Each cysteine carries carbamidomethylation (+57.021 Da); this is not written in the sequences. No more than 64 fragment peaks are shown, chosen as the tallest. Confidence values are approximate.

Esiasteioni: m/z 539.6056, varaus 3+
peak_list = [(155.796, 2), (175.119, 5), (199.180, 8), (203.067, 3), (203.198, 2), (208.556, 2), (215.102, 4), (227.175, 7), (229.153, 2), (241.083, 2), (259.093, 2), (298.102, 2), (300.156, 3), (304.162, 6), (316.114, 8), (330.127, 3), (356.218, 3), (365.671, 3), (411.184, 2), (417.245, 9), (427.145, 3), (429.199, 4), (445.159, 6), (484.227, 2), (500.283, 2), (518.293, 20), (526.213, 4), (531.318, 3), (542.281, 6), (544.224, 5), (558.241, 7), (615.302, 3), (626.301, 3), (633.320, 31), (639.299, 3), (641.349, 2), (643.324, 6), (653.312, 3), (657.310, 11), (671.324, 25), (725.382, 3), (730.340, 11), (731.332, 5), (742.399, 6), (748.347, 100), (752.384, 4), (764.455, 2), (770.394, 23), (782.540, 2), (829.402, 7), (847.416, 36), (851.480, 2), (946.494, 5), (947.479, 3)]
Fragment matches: 175.119 is y1 | 304.162 is y2 | 417.245 is y3 | 518.293 is y4 | 633.320 is y5 | 748.347 is y6 | 847.416 is y7 | 227.175 is b2 | 356.218 is b3 | 542.281 is b5 | 671.324 is b6 | 770.394 is b7 | 500.283 is y4-H2O | 730.340 is y6-H2O | 365.671 is y6-H2O(2+) | 829.402 is y7-H2O | 653.312 is b6-H2O | 752.384 is b7-H2O | 199.180 is a2 | 742.399 is a7 | 215.102 is internal VD | 241.083 is internal EE-H2O | 259.093 is internal EE | 298.102 is internal EGE-H2O | 300.156 is internal LEG | 316.114 is internal EGE | 330.127 is internal VDD | 429.199 is internal LEGE | 445.159 is internal EGEE
Candidate sequences:
1) ILEGEEVVDDTLER [99%]
Modifications: none
Molecular formula: C68H113N17O28
Monoisotopic mass: 1615.7941 Da
Mass error: +0.5 ppm
Share of listed intensity explained: 80%
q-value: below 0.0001
Source protein: Uncharacterized protein (FEAC_06450, A0A0D8FWP1)
Species: Ferrimicrobium acidiphilum

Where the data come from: The material is from Ferrimicrobium acidiphilum DSM 19497. Digestion of the proteins employed trypsin. Fragment spectra were generated by HCD and measured on Orbitrap Fusion.